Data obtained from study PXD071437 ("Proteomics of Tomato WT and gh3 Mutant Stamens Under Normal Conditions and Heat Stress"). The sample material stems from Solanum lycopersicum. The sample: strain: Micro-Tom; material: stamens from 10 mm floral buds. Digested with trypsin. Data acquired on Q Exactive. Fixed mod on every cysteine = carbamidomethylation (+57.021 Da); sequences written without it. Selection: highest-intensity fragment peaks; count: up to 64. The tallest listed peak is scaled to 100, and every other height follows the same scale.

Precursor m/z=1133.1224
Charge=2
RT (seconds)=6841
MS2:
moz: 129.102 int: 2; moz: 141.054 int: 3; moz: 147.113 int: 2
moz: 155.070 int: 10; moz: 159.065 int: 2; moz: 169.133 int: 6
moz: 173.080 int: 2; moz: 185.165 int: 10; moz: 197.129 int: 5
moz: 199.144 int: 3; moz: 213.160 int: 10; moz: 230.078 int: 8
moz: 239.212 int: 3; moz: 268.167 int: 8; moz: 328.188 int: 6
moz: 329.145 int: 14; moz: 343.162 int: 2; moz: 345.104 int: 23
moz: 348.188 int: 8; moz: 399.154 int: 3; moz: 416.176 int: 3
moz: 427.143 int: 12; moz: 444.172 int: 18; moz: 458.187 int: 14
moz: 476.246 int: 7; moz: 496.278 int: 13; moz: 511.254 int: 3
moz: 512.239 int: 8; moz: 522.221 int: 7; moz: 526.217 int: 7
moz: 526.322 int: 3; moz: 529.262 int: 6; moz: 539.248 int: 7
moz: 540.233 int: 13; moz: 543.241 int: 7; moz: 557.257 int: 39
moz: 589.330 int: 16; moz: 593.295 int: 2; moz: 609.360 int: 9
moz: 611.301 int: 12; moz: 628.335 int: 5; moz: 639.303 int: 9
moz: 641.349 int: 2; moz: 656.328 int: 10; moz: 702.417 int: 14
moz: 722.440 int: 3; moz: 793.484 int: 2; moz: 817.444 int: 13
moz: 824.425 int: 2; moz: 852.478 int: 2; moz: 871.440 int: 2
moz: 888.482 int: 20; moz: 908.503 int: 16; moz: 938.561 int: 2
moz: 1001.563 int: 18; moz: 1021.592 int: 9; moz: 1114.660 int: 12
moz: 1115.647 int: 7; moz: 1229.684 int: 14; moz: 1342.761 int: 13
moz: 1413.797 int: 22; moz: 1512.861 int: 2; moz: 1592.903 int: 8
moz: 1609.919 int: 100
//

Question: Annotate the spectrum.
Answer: y(1)-18 = 129.102 | y(1) = 147.113 | int. VP-28 = 169.133 | a(2) = 185.165 | int. VP = 197.129 | b(2) = 213.160 | int. DN = 230.078 | int. PVA = 268.167 | b(3) = 328.188 | int. NDV = 329.145 | int. LDN = 343.162 | int. DND = 345.104 | y(3) = 348.188 | int. DNDV = 444.172 | int. LDND = 458.187 | y(4) = 476.246 | int. PVALD = 496.278 | a(5) = 529.262 | b(5)-18 = 539.248 | b(5)-17 = 540.233 | b(5) = 557.257 | y(5) = 589.330 | int. PVALDI = 609.360 | a(6) = 628.335 | b(6)-17 = 639.303 | b(6) = 656.328 | y(6) = 702.417 | y(7) = 817.444 | y(8) = 888.482 | y(9) = 1001.563 | y(10) = 1114.660 | y(11) = 1229.684 | y(12) = 1342.761 | y(13) = 1413.797 | y(14) = 1512.861 | y(15)-17 = 1592.903 | y(15) = 1609.919

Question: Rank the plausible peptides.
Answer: VLDNDVPVALDILADILQNSK
Probability: 99%
Alternative assignments: n/a

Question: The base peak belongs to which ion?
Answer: Assignment for m/z 1609.919: y(15), i.e. the last 15 residues (PVALDILADILQNSK), charge 1+.

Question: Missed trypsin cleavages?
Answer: It has none.

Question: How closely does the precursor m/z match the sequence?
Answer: That is an error of +1.7 ppm, since the calculated m/z is 1133.1205.

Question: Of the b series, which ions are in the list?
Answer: b2, b3, b5 and b6.